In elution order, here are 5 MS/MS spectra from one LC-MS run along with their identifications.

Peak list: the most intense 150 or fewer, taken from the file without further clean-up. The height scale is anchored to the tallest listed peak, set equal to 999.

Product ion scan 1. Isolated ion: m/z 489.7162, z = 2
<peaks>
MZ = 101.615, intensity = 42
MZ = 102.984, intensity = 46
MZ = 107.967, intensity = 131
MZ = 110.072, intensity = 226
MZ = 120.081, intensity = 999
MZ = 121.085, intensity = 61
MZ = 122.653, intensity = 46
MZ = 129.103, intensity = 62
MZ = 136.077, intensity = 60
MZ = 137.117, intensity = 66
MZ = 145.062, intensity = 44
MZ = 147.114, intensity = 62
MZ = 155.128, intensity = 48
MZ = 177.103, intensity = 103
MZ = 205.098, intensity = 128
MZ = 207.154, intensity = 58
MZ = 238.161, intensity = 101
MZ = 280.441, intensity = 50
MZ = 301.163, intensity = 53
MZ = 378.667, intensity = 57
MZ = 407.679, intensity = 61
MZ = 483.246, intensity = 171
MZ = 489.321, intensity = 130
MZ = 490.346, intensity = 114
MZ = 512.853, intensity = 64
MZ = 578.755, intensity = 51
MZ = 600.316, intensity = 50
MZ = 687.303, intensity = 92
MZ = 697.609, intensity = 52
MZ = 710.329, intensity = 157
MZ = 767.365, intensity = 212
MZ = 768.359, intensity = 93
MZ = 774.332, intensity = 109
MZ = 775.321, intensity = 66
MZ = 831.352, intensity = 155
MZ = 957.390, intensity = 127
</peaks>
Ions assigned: 120.081 Imm-F; 483.246 y_4; 831.352 y_8; 205.098 b_2; 774.332 y_7; 177.103 a_2; 238.161 y_2; 687.303 y_6; 121.085 Imm-F 13C; 378.667 y_7-H2O++; 145.062 int. GS
Likeliest peptide: FGSGM[Oxidation]NMGR[Label:13C(6)] (prob. 95%)

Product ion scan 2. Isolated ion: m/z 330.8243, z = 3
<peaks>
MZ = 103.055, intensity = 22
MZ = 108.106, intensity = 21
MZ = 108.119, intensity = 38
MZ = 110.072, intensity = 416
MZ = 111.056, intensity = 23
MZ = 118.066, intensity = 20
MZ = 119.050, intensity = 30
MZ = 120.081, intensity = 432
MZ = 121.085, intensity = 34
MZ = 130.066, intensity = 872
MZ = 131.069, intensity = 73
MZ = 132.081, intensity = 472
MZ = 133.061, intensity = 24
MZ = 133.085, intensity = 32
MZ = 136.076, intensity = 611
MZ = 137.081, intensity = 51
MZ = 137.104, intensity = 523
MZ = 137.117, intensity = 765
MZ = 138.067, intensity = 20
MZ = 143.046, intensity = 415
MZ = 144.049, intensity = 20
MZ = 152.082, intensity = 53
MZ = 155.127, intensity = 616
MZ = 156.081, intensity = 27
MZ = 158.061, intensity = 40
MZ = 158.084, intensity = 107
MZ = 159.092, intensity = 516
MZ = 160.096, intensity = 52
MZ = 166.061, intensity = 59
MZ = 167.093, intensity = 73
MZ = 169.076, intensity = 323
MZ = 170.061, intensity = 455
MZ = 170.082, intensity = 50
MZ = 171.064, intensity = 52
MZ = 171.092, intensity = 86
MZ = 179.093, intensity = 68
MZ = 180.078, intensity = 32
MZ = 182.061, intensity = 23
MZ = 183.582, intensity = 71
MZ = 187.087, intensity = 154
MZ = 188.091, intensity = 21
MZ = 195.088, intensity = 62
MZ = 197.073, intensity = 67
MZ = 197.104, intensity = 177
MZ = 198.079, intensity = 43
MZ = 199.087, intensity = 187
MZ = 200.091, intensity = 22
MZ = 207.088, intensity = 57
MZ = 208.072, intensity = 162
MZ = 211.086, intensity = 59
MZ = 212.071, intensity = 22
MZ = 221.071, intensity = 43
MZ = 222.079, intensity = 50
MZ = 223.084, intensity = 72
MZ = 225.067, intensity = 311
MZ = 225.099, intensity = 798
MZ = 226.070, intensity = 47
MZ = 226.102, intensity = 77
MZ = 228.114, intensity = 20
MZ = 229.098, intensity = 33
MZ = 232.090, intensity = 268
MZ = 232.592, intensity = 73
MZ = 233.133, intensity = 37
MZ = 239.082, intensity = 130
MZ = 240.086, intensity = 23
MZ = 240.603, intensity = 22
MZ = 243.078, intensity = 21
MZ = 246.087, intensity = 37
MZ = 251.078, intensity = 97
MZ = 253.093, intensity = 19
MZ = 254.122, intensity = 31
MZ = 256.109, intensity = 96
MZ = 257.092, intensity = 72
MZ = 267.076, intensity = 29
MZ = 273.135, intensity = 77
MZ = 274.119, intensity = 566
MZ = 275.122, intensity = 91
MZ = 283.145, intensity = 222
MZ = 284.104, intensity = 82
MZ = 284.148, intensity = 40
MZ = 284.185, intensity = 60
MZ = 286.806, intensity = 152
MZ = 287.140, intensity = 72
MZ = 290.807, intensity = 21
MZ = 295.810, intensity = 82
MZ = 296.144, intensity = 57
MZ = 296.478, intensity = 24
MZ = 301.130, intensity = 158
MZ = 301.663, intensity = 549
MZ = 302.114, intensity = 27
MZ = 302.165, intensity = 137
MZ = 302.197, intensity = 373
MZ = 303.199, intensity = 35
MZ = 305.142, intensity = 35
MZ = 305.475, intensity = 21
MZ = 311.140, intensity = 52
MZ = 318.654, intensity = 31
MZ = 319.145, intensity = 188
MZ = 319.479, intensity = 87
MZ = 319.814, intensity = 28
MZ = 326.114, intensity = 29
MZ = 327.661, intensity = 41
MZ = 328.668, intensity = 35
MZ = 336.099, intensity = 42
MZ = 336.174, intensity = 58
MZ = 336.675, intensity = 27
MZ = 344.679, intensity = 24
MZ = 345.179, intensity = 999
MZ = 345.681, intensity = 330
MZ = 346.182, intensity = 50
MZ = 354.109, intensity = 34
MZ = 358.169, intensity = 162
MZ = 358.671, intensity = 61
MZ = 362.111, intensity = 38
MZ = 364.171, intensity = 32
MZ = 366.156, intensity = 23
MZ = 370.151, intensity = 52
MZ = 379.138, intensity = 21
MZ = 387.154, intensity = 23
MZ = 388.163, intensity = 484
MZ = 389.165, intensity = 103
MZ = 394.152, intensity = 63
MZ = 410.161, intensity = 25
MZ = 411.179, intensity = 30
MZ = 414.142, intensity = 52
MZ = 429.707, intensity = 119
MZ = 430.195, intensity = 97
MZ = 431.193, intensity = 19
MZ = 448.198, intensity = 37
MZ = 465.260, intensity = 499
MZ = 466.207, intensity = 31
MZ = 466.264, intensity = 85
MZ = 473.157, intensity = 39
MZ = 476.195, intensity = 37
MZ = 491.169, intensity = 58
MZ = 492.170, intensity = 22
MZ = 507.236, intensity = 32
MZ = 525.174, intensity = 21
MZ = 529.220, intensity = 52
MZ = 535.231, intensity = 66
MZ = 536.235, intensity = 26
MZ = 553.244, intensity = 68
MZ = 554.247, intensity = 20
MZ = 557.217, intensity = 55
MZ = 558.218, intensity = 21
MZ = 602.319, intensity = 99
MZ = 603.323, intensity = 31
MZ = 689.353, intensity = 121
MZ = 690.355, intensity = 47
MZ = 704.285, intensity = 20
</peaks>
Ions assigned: 345.179 y_5++; 137.117 y_1-H2O; 155.127 y_1; 136.076 Imm-Y; 274.119 a_2; 301.663 y_4++; 159.092 Imm-W; 465.260 y_3; 388.163 int. SHY; 120.081 Imm-F; 110.072 Imm-H; 302.197 y_2; 345.681 y_5++ 13C; 302.165 y_4++ 13C; 689.353 y_5; 429.707 y_6-NH3++; 389.165 int. SHY 13C; 602.319 y_4; 275.122 a_2 13C; 466.264 y_3 13C; 284.104 b_2-H2O; 535.231 int. SHYF; 284.185 y_2-H2O; 336.174 y_5-H2O++; 370.151 int. SHY-H2O; 160.096 Imm-W 13C; 137.081 Imm-Y 13C; 346.182 y_5++ 13C2; 690.355 y_5 13C; 448.198 int. HYF; 233.133 y_3++; 303.199 y_2 13C; 121.085 Imm-F 13C; 603.323 y_4 13C; 411.179 int. WSH; 302.114 b_2; 336.675 y_5-H2O++ 13C; 536.235 int. SHYF 13C
Likeliest peptide: DWSHYFK[Label:13C(6)15N(2)] (prob. 98%)

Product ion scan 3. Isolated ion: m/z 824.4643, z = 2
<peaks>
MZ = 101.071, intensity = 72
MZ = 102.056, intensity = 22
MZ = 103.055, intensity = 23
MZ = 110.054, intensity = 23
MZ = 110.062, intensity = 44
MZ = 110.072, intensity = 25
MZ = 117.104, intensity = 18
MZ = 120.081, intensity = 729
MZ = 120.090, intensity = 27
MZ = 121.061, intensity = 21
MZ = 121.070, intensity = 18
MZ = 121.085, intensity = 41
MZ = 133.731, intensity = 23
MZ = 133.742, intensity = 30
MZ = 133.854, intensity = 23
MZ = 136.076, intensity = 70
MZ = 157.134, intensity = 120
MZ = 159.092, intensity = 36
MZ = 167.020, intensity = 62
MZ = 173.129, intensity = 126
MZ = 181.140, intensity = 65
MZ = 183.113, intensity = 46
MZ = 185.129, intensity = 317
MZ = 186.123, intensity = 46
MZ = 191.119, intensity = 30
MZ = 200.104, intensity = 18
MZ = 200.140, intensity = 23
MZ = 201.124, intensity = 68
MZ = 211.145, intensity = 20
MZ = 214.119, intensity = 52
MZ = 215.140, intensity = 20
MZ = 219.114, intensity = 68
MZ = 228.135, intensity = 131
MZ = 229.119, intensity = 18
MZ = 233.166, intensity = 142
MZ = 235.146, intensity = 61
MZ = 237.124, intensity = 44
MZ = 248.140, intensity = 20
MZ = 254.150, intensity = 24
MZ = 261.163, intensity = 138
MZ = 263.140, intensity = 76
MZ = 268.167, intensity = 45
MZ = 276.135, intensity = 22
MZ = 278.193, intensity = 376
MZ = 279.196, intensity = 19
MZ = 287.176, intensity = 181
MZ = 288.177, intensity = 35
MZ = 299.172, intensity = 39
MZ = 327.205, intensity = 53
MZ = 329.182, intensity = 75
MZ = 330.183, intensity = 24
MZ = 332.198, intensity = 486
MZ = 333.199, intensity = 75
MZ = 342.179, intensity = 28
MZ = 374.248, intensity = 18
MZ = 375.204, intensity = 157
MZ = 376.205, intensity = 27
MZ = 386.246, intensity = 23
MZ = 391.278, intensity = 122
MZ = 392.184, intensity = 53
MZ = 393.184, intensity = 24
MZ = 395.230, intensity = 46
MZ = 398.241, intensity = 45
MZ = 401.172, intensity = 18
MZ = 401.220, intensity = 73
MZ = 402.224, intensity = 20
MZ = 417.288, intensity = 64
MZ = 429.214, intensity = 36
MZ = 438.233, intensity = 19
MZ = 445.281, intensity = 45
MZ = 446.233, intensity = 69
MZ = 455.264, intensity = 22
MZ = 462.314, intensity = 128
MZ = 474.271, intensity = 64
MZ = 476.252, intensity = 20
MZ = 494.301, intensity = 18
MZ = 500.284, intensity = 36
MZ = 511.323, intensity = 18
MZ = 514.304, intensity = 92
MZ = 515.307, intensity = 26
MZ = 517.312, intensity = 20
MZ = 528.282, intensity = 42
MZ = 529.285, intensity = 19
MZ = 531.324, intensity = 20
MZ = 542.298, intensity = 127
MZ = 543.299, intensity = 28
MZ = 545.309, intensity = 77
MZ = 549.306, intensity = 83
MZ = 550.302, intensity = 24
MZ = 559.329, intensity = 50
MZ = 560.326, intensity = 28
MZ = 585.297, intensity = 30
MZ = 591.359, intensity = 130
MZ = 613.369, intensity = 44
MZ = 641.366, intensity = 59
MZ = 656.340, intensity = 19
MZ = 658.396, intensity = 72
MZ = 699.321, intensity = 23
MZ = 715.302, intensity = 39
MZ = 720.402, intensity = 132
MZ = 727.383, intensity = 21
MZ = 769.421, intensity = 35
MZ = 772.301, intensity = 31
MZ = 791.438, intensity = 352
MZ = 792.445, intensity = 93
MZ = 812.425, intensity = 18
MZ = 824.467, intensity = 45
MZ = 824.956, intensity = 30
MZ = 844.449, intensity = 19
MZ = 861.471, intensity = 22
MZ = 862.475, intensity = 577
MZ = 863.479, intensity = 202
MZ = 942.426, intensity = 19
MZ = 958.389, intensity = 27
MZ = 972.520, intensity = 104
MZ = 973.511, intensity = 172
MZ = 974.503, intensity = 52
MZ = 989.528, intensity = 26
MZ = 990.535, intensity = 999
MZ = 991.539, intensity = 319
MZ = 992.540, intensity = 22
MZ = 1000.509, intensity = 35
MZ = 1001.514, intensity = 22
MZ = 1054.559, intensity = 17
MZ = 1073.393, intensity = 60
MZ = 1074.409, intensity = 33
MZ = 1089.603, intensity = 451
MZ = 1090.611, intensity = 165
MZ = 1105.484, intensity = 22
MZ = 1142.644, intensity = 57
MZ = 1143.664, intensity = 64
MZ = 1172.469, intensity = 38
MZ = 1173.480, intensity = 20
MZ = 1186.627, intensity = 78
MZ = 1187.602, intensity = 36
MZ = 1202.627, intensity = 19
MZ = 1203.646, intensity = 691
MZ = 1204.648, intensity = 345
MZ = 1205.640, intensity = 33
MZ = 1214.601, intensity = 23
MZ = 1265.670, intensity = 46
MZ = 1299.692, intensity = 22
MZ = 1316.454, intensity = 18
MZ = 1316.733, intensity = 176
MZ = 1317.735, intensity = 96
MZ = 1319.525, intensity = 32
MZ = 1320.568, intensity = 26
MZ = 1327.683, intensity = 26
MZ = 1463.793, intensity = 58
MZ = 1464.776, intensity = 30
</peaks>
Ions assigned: 990.535 y_9; 120.081 Imm-F; 1203.646 y_11; 862.475 y_8; 332.198 b_3; 1089.603 y_10; 278.193 y_2; 791.438 y_7; 1204.648 y_11 13C; 991.539 y_9 13C; 185.129 b_2; 863.479 y_8 13C; 1316.733 y_12; 973.511 y_9-NH3; 1090.611 y_10 13C; 375.204 int. FLN; 233.166 int. FL-CO; 261.163 int. FL; 720.402 y_6; 228.135 int. LN; 591.359 y_5; 462.314 y_4; 542.298 b_5-NH3; 391.278 y_3; 157.134 a_2; 972.520 y_9-H2O; 1317.735 y_12 13C; 792.445 y_7 13C; 545.309 y_10++; 333.199 b_3 13C; 101.071 Imm-Q; 658.396 b_6; 219.114 int. AF; 181.140 y_1; 417.288 a_4; 474.271 int. FLNV; 641.366 b_6-NH3; 1463.793 y_13; 327.205 int. LNV; 214.119 int. NV; 559.329 b_5; 186.123 int. NV-CO; 445.281 b_4; 824.467 precursor++; 299.172 int. VQA; 769.421 b_7-NH3; 191.119 int. AF-CO; 543.299 b_5-NH3 13C; 342.179 int. NVQ; 376.205 int. FLN 13C; 200.140 int. LN-CO; 992.540 y_9 13C2; 102.056 Imm-E; 455.264 int. LNVQ; 211.145 int. LP; 279.196 y_2 13C; 374.248 y_3-NH3; 200.104 int. QA
Likeliest peptide: LAFLNVQAAEEALPR[Label:13C(6)] (prob. 99%)

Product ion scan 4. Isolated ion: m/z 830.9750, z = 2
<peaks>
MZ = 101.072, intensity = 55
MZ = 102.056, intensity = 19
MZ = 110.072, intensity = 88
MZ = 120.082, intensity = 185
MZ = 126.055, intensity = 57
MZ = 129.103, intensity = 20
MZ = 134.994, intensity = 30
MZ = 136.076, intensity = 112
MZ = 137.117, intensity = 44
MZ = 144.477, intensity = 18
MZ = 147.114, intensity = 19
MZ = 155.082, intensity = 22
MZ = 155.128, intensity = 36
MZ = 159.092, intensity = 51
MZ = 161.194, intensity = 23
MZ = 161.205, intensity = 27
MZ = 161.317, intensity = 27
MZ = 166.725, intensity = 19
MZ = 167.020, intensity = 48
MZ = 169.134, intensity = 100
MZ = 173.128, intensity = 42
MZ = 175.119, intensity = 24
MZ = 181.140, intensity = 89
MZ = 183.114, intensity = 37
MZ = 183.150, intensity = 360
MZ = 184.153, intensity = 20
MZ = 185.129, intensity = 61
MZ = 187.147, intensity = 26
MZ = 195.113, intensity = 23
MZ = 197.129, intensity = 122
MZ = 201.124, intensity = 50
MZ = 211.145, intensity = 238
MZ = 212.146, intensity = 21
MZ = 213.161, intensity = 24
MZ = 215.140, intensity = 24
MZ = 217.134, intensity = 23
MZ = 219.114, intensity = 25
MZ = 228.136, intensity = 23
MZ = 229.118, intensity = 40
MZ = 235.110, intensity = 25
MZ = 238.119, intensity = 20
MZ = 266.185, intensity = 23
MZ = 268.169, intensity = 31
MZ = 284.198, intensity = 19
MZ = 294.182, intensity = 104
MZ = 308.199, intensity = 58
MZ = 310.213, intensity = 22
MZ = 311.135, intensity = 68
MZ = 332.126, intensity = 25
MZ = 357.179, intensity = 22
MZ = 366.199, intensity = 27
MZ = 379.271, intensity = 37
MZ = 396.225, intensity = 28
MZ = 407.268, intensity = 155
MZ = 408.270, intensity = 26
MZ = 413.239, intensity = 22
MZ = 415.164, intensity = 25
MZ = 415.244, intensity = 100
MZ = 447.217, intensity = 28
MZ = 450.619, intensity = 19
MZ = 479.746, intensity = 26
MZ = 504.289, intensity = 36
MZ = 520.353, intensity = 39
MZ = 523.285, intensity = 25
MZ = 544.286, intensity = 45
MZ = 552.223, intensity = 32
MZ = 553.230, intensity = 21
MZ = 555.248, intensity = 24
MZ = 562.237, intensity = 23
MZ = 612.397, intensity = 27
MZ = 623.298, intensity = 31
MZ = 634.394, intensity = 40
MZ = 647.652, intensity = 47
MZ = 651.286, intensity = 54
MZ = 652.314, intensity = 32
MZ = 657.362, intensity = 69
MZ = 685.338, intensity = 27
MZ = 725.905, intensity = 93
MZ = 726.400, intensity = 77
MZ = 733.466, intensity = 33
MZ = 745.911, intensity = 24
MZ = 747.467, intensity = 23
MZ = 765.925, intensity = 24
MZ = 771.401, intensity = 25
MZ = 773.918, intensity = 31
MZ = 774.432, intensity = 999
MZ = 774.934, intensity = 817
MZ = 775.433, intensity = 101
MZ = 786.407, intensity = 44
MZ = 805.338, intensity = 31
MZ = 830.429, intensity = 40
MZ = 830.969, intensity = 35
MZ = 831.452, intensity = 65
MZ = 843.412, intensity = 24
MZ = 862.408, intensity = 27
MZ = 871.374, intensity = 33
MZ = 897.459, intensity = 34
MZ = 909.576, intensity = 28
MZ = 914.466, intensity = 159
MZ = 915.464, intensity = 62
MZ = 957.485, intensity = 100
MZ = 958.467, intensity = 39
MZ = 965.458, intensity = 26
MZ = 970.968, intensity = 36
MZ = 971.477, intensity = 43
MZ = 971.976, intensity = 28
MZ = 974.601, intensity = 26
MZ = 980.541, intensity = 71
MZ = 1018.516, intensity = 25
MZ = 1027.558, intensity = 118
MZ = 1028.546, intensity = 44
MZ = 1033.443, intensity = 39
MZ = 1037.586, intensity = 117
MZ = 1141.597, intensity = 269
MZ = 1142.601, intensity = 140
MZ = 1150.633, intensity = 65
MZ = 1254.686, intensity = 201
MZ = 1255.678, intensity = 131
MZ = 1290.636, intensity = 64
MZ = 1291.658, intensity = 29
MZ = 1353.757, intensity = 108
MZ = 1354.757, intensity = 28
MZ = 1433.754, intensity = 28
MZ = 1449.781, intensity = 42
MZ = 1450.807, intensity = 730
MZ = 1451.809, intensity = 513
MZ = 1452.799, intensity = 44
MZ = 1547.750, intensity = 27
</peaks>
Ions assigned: 774.432 y_13++; 774.934 y_13++ 13C; 1450.807 y_12; 1451.809 y_12 13C; 183.150 a_2; 1141.597 y_9; 211.145 b_2; 1254.686 y_10; 914.466 y_7; 407.268 b_4; 1142.601 y_9 13C; 197.129 int. PV; 1027.558 y_8; 136.076 Imm-Y; 1353.757 y_11; 294.182 int. PPV; 775.433 y_13++ 13C2; 169.134 int. PV-CO; 415.244 y_3; 725.905 y_12++; 181.140 y_1; 726.400 y_12++ 13C; 657.362 y_5; 915.464 y_7 13C; 308.199 b_3; 101.072 Imm-Q; 544.286 y_4; 786.407 y_6; 634.394 b_6; 520.353 b_5; 379.271 a_4; 830.969 precursor++; 1354.757 y_11 13C; 408.270 b_4 13C; 235.110 int. AY; 765.925 y_13-NH3++; 213.161 int. VL; 228.136 int. LN; 195.113 int. PP; 747.467 b_7; 310.213 int. PVL; 212.146 b_2 13C; 184.153 a_2 13C; 102.056 Imm-E
Likeliest peptide: LPPVLNLQELEAYR[Label:13C(6)] (prob. 99%)

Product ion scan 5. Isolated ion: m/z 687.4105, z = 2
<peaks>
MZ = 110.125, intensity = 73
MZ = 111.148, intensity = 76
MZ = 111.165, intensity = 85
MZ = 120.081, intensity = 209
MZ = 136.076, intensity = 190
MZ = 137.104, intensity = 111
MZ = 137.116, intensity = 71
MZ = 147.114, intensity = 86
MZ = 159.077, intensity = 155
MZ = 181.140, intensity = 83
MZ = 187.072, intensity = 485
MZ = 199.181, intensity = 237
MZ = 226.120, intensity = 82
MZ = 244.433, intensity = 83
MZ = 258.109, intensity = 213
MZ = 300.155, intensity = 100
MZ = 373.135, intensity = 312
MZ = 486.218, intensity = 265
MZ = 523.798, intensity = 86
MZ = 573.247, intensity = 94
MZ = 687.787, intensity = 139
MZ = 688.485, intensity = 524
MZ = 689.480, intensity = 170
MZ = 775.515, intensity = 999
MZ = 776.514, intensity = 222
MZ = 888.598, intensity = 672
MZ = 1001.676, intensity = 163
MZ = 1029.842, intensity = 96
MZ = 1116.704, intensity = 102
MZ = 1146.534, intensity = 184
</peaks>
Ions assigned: 775.515 y_7; 888.598 y_8; 187.072 b_2; 373.135 b_4; 486.218 b_5; 776.514 y_7 13C; 258.109 b_3; 1001.676 y_9; 159.077 a_2; 1116.704 y_10; 300.155 int. ADL; 181.140 y_1
Likeliest peptide: DAADLLSPLALLR[Label:13C(6)] (prob. 99%)

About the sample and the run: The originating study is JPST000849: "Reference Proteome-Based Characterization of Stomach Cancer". The material is from Homo sapiens. Quantitative proteomic characterization of stomach (gastric) cancer cell lines using a SILAC-labelled reference proteome as an internal standard. Several gastric cancer cell lines (SNU-1, SNU-5, SNU-16, MKN-45, MKN-74) were analysed with replicates and peptide fractionation. Sample details: strain: SNU-16; material: cells; health: stomach cancer; fraction: fraction 6. The proteins were cleaved with trypsin. The instrument in this experiment was Q Exactive; ions were fragmented by HCD.